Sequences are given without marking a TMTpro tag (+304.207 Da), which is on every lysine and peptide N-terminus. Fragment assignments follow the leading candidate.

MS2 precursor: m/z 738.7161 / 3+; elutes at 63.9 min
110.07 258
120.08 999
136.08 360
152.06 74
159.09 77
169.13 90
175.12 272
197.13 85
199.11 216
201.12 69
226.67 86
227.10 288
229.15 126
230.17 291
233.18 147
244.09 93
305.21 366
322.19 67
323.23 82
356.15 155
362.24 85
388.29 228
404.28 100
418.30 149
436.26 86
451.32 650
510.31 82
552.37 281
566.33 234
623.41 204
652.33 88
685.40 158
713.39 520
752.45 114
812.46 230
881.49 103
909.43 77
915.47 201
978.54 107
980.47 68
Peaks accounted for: 120.08: immonium F | 199.11: PE-CO internal | 227.10: PE internal | 305.21: whole tag | 356.15: PEE internal | 362.24: b1 | 451.32: y1 | 552.37: y2 | 566.33: b3 | 623.41: y3 | 685.40: a4 | 713.39: b4 | 752.45: y4 | 812.46: b5 | 881.49: y5 | 915.47: b6 | 978.54: y6
Likeliest peptide: GFGFVCFSSPEEATK - secure, 99%
PTMs: only the fixed ones
Precursor error: -2.7 ppm
Residues whose order the peaks leave open: F2-G3, F7-S9

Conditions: The analysed material came from Homo sapiens. Conditions of this sample: strain: LNCaP; material: nuclear lysate. The digesting enzyme was trypsin. Spectra were recorded on Orbitrap Exploris 480 using HCD fragmentation.